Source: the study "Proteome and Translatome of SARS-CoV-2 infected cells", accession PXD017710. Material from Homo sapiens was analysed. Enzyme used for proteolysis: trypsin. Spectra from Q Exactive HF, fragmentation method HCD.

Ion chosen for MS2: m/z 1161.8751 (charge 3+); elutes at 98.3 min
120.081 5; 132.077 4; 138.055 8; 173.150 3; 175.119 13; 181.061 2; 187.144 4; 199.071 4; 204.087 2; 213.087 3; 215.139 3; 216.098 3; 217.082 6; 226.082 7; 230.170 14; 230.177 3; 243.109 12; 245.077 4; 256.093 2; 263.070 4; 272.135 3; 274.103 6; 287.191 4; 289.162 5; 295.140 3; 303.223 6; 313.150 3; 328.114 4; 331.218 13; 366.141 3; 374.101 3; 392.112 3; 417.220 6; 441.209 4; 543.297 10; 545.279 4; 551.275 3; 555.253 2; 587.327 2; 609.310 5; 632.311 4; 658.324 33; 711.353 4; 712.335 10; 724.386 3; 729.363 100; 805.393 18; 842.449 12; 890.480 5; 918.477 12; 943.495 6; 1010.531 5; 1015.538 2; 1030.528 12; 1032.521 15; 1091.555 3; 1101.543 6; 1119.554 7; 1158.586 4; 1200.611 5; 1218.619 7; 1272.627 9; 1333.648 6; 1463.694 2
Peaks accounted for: 175.12 y1, 289.16 y2, 417.22 y3, 545.28 y4, 632.31 y5, 729.36 y6, 842.45 y7, 943.50 y8, 1030.53 y9, 1158.59 y10, 1272.63 y11, 331.22 b1, 543.30 b3, 658.32 b4, 805.39 b5, 918.48 b6, 1032.52 b7, 1119.55 b8, 1218.62 b9, 1333.65 b10, 272.14 y2-NH3, 711.35 y6-H2O, 712.34 y6-NH3, 1101.54 b8-H2O, 1200.61 b9-H2O, 303.22 a1, 890.48 a6, 1091.56 a8, 187.14 TI-CO internal, 199.07 DT-H2O internal, 213.09 PD internal, 215.14 TI internal, 216.10 QS internal, 217.08 DT internal, 243.11 NQ internal, 245.08 DE internal, 256.09 DTG-H2O internal, 263.07 M(ox)D internal, 274.10 DTG internal, 295.14 PSQ-H2O internal, 313.15 PSQ internal, 328.11 PDD internal, 374.10 DEM(ox)-H2O internal, 392.11 DEM(ox) internal, 441.21 PSQQ internal, 555.25 PSQQN internal, 120.08 F immonium, 230.17 tag ion
Call: (tmt)-TPDDFLNSVDEM(ox)DTGDTINQSTLPSQQNR
Confidence in the match: confident, 99%
Modifications: a TMT 6/10/11-plex tag on the N-terminus and oxidation on M12
Monoisotopic mass: 3482.5946 Da
Matched intensity: 88%
Neutral mass: 3482.603 Da